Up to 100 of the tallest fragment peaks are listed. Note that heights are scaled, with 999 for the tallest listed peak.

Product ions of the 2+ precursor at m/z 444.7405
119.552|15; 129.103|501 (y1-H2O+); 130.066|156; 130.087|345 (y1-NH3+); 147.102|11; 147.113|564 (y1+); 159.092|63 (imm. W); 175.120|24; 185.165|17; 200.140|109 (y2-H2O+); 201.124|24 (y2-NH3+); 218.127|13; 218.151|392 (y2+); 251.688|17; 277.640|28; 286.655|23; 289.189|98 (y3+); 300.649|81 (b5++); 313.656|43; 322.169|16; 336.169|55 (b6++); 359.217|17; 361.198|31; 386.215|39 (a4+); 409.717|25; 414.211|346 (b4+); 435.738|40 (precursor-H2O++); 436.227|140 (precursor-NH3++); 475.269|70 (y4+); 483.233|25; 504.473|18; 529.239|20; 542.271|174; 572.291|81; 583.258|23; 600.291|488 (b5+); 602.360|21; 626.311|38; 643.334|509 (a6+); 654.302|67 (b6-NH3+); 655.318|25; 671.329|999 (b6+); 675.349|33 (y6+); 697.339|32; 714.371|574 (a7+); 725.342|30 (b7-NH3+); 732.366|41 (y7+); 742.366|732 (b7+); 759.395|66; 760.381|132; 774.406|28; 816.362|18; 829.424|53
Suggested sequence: RGAEWAAK (0.99)
PTMs: none; Theoretical neutral mass: 887.4613 Da; Precursor mass error: +5.7 ppm; Cleavages seen: 6 of 7; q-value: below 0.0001; Protein match: Phosphomethylpyrimidine synthase (thiC, Q72C73); Location: 171-178; Observed mass: 887.466 Da; Order taken from the database: A3-E4

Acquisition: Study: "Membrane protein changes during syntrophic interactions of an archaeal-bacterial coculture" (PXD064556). Species in the dataset: Nitratidesulfovibrio vulgaris str. Hildenborough and Methanococcus maripaludis S2. Protein cleavage by trypsin. The spectra come from Orbitrap Exploris 480, and fragmentation was by HCD.